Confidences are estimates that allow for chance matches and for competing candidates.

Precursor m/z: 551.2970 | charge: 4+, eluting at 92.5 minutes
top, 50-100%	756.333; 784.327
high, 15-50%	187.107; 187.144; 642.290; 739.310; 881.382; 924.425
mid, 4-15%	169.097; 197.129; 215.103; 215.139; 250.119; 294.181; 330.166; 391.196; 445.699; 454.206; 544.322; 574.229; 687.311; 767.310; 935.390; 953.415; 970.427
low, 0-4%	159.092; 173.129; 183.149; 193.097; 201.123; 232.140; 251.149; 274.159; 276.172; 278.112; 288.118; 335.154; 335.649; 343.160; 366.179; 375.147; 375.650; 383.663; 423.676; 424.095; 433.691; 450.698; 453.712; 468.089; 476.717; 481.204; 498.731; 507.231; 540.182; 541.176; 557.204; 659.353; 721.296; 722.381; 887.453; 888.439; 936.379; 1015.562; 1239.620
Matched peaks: 187.144 a2+; 197.129 b2-H2O+; 215.139 b2+; 276.172 y2-H2O+; 294.181 y2+; 330.166 b3+; 544.322 y4+; 659.353 y5+; 887.453 y7+; 1015.562 y8+
What it could be:
#1 TLDVQLTSSEIKDIDHIFK (prob. 90%)
Modified residues: none | Monoisotopic mass: 2201.1580 Da | Mass error: +0.4 ppm | Intensity explained: 15% | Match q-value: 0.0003 | Protein match: Protein IolS (iolS, A0A0B6AM42) | Protein's organism: Priestia megaterium | Measured neutral mass: 2201.159 Da | Residues the ladder does not order: T1-L2, V4-I11, D13-I14, H16-I17, F18-K19

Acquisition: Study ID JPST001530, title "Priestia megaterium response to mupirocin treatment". This sample is of Priestia megaterium NBRC 15308 = ATCC 14581 origin. Conditions of this sample: strain: NBRC 15308 (ATCC 14581). The proteins underwent trypsin digestion. The instrument was Q Exactive.